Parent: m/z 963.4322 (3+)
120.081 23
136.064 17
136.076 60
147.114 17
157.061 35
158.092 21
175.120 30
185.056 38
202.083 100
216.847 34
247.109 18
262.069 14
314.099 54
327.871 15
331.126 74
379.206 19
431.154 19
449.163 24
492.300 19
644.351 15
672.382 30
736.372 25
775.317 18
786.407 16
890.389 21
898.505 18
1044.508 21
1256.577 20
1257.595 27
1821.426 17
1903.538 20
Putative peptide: SNEYANLVGGDRYEPDEENPM[Oxidation]LGFR - very likely
PTMs: oxidation on M21; Molecular formula: C123H182N34O45S; Theoretical neutral mass: 2887.2719 Da; Precursor error: +1.0 ppm; Cleavages seen: 6 of 24; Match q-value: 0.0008; Protein: Phosphoenolpyruvate synthase (ppsA, B4EX56); Protein positions: 585-609; Species: Proteus mirabilis; Measured neutral mass: 2887.275 Da; Residues the ladder does not order: S1-N2, Y4-N19, P20-M21, G23-F24
Fragment assignments:
  120.081 F immonium
  136.076 Y immonium
  158.092 y1-NH3
  175.120 y1
  185.056 b2-NH3
  202.083 b2
  314.099 b3-NH3
  331.126 b3
  379.206 y3
  492.300 y4
  672.382 y6-CH4SO
  736.372 y6
  775.317 b7-NH3
  1044.508 y9-CH4SO

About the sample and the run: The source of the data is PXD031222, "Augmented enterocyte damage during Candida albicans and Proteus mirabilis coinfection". The study's record names Candida albicans and Proteus mirabilis HI4320. Experimental condition: strain: HI4320; medium: KBM cell culture medium; treatment: none (unconditioned medium); time: 5 h. Proteins were cut into peptides with trypsin. The instrument was Q Exactive HF.